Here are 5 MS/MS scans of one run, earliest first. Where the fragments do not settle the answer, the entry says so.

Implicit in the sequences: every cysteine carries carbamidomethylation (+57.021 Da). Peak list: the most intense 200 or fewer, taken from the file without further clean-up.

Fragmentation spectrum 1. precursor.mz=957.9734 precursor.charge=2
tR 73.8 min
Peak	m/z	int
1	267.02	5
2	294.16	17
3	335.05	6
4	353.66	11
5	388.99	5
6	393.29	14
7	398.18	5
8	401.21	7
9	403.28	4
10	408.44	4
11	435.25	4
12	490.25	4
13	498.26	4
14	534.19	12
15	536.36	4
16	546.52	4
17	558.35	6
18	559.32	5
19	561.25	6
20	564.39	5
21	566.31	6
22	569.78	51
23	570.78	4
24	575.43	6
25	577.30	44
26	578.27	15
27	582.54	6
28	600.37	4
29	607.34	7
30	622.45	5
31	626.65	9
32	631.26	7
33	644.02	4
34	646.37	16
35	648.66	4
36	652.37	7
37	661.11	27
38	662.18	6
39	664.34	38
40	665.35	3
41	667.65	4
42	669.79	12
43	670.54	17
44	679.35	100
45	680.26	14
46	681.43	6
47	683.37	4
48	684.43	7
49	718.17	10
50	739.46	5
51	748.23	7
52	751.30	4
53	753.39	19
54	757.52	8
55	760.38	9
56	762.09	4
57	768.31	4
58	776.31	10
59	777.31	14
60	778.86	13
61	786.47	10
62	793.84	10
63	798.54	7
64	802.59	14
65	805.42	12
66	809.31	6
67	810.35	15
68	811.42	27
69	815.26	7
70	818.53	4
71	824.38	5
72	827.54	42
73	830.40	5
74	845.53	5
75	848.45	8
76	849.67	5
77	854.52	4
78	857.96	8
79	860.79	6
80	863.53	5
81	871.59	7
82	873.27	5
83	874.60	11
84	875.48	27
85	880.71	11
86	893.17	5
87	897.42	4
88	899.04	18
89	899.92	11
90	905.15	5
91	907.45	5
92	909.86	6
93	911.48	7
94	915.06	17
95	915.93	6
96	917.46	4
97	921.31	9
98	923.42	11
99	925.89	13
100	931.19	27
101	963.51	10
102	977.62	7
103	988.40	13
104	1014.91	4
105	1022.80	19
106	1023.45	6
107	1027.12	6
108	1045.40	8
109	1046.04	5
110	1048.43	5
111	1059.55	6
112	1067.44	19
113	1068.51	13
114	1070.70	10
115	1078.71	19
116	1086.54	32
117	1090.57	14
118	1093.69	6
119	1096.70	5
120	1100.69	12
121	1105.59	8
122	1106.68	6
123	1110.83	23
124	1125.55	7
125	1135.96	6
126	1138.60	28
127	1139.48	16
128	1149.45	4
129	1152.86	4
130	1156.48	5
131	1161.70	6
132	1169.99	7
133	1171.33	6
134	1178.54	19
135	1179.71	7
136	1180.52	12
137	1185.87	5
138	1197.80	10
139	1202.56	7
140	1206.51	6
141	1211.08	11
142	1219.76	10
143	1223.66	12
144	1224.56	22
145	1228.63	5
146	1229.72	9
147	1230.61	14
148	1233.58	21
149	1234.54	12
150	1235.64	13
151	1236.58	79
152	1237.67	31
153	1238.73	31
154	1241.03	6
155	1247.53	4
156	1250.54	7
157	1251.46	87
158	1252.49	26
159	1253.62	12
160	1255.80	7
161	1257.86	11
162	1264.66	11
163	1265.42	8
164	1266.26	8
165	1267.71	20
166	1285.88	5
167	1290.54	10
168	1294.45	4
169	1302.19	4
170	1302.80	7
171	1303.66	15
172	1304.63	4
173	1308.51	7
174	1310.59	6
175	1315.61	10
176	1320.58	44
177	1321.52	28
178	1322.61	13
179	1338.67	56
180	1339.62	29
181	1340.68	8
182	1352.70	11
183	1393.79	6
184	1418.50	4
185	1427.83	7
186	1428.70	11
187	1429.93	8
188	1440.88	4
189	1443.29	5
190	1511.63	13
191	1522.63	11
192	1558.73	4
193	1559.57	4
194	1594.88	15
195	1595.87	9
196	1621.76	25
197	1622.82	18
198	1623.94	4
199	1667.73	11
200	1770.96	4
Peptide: [+27.9949]-HRLEDMEQALSPSVFK
Reliability: fairly high
Alternative assignments: none
Fragment annotation:
m/z 294.16: y2 or a2
m/z 393.29: y3
m/z 435.25: b3
m/z 536.36: a4
m/z 564.39: b4
m/z 569.78: b9++
m/z 577.30: y5
m/z 578.27: y5 13C
m/z 646.37: y6-H2O
m/z 664.34: y6
m/z 665.35: y6 13C
m/z 679.35: b5
m/z 680.26: b5 13C
m/z 760.38: y7-NH3
m/z 777.31: y7
m/z 810.35: b6
m/z 848.45: y8
m/z 875.48: y15++
m/z 911.48: a7
m/z 921.31: b7-H2O
m/z 1067.44: b8
m/z 1068.51: b8 13C
m/z 1105.59: y10
m/z 1106.68: y10 13C
m/z 1138.60: b9
m/z 1139.48: b9 13C
m/z 1233.58: b10-H2O
m/z 1236.58: y11
m/z 1237.67: y11 13C
m/z 1251.46: b10
m/z 1252.49: b10 13C
m/z 1310.59: a11
m/z 1320.58: b11-H2O
m/z 1321.52: b11-H2O 13C
m/z 1338.67: b11
m/z 1339.62: b11 13C
m/z 1522.63: b13
m/z 1621.76: b14
m/z 1622.82: b14 13C

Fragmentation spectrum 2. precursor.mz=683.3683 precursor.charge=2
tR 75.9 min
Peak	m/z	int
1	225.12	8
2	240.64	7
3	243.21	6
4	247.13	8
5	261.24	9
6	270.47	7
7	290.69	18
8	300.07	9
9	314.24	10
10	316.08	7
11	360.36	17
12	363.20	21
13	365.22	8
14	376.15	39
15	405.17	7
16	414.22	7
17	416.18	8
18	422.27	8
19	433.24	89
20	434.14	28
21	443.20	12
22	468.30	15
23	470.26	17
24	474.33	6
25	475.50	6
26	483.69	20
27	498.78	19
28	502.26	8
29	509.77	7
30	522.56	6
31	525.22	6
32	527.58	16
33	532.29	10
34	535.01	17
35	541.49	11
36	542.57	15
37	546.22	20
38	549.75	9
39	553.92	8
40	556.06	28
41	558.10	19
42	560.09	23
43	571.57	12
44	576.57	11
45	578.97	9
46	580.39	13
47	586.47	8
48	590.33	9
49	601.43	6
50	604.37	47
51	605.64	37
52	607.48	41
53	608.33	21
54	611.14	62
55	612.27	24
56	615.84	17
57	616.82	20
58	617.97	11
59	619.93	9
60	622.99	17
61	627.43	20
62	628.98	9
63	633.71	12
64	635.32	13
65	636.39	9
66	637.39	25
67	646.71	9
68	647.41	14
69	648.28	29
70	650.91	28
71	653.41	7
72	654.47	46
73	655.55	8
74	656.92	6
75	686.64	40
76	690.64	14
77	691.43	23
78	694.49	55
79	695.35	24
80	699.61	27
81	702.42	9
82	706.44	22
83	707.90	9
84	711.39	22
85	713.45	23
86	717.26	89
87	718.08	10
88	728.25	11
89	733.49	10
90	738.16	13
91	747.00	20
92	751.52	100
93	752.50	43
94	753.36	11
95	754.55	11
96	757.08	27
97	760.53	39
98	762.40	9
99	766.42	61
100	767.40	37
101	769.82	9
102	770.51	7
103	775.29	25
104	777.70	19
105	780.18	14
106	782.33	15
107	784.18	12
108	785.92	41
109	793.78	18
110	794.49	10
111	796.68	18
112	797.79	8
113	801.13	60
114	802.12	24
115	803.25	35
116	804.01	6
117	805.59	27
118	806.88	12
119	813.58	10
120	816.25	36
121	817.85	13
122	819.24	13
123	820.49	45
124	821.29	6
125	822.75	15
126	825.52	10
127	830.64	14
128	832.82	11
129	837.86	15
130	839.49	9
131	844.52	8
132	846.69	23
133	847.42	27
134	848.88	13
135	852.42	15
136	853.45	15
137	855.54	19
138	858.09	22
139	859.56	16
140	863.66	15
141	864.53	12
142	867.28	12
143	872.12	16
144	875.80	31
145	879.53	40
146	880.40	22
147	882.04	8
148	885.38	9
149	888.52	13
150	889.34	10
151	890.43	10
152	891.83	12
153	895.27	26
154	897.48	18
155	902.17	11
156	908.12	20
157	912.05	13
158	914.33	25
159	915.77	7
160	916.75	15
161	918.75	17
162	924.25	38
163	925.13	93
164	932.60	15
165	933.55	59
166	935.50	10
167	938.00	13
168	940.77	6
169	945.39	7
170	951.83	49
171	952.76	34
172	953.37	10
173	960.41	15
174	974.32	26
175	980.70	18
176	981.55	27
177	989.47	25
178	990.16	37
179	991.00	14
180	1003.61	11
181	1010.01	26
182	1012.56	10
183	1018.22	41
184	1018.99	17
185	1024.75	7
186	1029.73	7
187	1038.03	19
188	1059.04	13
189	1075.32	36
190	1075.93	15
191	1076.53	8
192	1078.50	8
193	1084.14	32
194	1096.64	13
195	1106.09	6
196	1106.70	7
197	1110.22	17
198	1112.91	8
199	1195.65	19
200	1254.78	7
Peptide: VAVYLESLQDTK
Reliability: medium
Alternative assignments: none
Fragment annotation:
m/z 363.20: y3
m/z 405.17: a4
m/z 433.24: b4
m/z 434.14: b4 13C
m/z 474.33: y4-NH3
m/z 604.37: y5
m/z 691.43: y6
m/z 762.40: b7
m/z 820.49: y7
m/z 821.29: y7 13C
m/z 933.55: y8
m/z 1003.61: b9
m/z 1096.64: y9
m/z 1195.65: y10

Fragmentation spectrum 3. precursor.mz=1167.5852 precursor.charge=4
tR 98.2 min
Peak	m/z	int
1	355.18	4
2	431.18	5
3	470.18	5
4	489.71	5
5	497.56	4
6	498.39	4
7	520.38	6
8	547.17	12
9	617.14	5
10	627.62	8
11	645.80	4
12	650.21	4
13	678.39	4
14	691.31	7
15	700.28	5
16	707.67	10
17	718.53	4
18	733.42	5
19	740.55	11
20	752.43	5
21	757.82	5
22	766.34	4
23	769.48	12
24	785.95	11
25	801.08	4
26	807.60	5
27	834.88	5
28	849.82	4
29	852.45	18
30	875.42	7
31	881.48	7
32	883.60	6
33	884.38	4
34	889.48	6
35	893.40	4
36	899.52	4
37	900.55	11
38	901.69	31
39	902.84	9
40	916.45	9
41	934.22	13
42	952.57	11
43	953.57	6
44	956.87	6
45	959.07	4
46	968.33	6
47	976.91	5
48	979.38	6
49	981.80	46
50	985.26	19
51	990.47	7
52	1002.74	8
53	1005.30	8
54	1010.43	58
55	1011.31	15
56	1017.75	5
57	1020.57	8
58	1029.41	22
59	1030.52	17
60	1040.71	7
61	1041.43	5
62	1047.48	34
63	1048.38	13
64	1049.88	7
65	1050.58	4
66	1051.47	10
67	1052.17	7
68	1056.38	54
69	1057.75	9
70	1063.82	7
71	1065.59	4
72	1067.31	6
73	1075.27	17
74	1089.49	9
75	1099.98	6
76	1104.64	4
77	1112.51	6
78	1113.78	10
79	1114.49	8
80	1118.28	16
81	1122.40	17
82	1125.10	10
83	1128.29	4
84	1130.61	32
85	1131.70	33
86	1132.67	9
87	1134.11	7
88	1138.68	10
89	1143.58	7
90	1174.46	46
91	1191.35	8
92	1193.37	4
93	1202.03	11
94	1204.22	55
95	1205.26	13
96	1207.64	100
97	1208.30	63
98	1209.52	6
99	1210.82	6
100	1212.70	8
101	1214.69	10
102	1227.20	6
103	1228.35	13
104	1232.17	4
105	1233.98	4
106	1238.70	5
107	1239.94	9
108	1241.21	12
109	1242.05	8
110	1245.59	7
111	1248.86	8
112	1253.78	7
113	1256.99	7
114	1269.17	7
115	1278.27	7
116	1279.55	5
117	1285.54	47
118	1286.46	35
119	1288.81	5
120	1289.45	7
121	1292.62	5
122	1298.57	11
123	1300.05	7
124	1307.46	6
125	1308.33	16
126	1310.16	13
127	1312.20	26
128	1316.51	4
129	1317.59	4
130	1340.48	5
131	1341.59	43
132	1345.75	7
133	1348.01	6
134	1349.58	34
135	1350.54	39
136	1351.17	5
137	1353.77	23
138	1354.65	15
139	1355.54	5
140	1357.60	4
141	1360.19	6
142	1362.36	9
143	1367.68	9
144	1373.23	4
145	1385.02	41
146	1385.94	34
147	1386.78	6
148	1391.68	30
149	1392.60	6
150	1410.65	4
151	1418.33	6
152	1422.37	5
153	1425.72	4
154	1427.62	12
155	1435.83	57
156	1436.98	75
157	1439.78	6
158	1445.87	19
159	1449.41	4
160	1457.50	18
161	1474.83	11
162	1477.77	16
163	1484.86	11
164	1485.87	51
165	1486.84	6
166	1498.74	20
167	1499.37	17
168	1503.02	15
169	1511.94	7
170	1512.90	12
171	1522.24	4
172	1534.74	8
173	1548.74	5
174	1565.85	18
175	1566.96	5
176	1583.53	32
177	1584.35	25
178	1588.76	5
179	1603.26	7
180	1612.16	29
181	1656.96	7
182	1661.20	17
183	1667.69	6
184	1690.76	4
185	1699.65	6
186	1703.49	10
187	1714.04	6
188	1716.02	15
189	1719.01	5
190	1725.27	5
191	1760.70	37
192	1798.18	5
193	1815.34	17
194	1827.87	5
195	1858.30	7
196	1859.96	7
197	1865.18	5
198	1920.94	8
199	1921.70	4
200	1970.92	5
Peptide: no confident match

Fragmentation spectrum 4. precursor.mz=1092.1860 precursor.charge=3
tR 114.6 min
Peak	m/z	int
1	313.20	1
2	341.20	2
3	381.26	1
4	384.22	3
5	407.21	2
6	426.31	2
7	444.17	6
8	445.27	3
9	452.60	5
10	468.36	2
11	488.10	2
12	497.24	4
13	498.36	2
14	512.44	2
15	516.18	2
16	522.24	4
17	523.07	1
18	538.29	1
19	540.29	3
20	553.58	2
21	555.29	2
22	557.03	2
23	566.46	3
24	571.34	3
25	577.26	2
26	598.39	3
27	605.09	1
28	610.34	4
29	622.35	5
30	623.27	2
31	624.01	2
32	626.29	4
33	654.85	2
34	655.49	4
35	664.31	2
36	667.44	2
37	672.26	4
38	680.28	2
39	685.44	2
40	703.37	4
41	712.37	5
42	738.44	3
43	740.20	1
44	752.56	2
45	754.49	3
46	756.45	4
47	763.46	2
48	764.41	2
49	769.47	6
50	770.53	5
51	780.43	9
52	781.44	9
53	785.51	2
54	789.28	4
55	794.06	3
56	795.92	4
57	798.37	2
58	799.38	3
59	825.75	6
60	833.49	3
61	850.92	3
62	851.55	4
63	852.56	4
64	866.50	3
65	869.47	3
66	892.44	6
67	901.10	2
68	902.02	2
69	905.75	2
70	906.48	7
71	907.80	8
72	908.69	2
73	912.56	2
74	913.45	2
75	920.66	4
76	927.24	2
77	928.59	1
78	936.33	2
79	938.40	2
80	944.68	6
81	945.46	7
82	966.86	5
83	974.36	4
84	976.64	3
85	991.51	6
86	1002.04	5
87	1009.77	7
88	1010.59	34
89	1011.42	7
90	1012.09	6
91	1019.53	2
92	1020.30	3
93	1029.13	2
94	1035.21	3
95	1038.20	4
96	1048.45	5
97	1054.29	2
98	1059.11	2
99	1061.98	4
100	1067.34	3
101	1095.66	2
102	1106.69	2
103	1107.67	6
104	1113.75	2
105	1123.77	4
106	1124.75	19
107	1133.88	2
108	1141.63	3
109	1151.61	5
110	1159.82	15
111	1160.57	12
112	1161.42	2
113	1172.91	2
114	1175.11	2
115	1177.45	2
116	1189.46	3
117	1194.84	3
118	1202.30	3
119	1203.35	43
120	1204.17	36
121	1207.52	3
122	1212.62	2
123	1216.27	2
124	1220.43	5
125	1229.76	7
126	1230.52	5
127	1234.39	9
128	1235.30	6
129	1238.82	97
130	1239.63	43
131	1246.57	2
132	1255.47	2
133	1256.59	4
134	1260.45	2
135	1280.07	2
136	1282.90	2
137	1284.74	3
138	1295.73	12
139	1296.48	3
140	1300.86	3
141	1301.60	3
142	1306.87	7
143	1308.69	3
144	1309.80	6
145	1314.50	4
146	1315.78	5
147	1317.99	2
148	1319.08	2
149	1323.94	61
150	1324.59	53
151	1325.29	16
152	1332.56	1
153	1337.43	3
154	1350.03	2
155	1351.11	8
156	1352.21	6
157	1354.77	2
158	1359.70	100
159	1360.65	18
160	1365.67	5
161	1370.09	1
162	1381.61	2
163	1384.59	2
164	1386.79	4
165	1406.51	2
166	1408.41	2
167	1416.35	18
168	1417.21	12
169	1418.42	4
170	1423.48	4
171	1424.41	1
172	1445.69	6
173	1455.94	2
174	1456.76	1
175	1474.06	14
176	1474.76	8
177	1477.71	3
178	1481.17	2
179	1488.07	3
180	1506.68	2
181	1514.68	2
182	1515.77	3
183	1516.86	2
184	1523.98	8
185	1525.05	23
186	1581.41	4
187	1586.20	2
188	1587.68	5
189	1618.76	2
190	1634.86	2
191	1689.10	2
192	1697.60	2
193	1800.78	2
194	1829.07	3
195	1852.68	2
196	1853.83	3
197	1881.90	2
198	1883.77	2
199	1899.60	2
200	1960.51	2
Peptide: LNTDIAGLASAIDMSTNYNSDSLHFSN[+0.9840]VFR
Reliability: low
Alternative assignments: LNTDIAGLASAIDMSTNYN[+0.9840]SDSLHFSNVFR (very low)
Fragment annotation, taking the likeliest candidate:
m/z 444.17: b4
m/z 610.34: b6-H2O
m/z 780.43: b8-H2O
m/z 869.47: b9
m/z 1010.59: y17++
m/z 1107.67: y9
m/z 1124.75: y19++
m/z 1159.82: y20++
m/z 1203.35: y21++
m/z 1238.82: y22++
m/z 1295.73: y23++
m/z 1323.94: y24++
m/z 1351.11: y25-NH3++ or y25-H2O++
m/z 1359.70: y25++
m/z 1386.79: b14
m/z 1416.35: y26++
m/z 1474.06: y27++

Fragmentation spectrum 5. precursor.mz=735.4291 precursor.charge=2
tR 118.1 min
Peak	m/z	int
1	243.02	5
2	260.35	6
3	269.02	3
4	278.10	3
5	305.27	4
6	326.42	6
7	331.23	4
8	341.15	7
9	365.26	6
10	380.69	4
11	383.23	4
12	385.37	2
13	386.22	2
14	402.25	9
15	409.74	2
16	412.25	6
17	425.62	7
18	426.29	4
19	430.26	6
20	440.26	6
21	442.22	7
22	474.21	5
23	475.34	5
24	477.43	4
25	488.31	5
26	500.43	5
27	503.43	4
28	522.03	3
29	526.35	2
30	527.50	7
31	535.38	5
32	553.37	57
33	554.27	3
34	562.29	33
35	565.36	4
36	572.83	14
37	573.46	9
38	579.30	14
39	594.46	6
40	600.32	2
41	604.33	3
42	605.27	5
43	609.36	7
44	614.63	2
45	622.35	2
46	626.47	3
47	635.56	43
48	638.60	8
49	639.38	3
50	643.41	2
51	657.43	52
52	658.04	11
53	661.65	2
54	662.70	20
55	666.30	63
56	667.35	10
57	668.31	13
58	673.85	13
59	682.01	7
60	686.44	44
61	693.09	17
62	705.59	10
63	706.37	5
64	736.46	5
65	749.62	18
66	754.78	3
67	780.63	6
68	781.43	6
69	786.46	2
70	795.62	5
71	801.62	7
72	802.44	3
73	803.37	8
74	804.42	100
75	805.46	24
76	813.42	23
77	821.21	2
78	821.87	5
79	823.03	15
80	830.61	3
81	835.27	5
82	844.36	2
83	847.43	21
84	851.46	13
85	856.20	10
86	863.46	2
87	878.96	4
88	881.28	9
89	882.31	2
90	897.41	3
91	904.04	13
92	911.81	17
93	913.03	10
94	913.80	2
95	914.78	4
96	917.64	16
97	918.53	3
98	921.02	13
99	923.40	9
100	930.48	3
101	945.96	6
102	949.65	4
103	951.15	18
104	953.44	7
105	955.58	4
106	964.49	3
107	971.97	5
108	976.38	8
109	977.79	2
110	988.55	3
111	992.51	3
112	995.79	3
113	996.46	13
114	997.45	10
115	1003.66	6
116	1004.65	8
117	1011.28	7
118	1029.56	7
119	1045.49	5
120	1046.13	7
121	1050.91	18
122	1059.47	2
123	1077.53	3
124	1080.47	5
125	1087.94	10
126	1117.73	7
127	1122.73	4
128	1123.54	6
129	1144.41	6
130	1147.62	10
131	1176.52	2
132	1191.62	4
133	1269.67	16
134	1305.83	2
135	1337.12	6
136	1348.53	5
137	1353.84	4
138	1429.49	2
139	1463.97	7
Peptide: [+27.9949]-IALGGLLFPASNLR
Reliability: fairly high
Alternative assignments: none
Fragment annotation:
m/z 365.26: b4-H2O
m/z 383.23: b4
m/z 402.25: y3
m/z 412.25: a5
m/z 440.26: b5
m/z 553.37: b6
m/z 554.27: b6 13C
m/z 572.83: y11++
m/z 657.43: y6
m/z 666.30: b7
m/z 667.35: b7 13C
m/z 786.46: y7-H2O
m/z 804.42: y7
m/z 805.46: y7 13C
m/z 813.42: b8
m/z 917.64: y8
m/z 918.53: y8 13C

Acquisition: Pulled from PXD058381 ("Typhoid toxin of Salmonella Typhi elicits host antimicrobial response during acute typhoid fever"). Species: Homo sapiens. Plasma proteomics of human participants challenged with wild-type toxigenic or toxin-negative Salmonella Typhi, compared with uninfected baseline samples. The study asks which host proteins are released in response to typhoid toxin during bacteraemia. Plasma immunodepleted of 14 abundant proteins (MARS-14), acetone precipitated, S-Trap trypsin digestion; nanoLC (125 min gradient, C18) on Orbitrap Elite, label-free quantification with MaxQuant. The sample: material: blood plasma, immunodepleted of 14 abundant proteins. Digestion protease: trypsin. Data were collected with CID fragmentation on LTQ Orbitrap Elite. Low-resolution MS/MS; allow 0.5 m/z on fragment masses.